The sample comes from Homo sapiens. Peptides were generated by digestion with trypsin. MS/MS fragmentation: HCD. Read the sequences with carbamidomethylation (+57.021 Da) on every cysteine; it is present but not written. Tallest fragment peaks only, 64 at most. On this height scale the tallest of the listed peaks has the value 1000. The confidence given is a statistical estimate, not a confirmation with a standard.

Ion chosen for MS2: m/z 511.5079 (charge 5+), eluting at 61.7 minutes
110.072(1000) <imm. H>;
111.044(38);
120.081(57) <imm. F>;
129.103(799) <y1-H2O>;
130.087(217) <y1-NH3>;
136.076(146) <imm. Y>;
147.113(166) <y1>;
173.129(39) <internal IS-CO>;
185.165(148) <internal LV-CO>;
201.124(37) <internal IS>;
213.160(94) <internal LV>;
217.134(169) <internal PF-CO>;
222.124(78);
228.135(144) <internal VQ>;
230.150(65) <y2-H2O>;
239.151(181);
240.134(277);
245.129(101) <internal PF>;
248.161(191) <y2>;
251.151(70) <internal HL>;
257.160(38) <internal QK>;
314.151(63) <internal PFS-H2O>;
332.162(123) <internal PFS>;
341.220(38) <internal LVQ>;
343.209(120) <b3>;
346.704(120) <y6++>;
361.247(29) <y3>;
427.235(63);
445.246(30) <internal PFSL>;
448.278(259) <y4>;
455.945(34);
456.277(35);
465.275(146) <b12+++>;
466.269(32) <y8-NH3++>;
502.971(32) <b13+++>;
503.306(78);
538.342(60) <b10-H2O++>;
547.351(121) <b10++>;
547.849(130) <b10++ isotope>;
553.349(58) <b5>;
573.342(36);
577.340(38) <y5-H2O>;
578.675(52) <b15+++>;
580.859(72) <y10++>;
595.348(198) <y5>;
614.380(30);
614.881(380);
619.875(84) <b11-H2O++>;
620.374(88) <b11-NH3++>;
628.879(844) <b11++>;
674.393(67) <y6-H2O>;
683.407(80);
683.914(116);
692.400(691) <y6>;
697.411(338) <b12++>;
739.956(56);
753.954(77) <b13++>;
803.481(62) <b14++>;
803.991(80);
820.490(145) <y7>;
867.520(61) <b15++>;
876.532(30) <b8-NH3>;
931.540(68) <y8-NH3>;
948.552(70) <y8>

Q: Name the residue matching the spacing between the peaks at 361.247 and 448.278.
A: A gap of 87.031 fits serine (S), residue mass 87.032.

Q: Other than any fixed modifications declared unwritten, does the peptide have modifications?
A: No modification to report.

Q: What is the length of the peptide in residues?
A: The peptide has 22 residues.

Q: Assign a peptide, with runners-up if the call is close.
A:
1. RSVPLLRAISYHLVQKPFSLTK (very high)

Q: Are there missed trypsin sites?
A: No cut occurred after R1 and R7, so the count is 2.

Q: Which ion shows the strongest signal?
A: The signal at m/z 110.072 corresponds to imm. H, namely the immonium ion of histidine.

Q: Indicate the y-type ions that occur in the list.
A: y1, y2, y3, y4, y5, y6, y7, y8 and y10.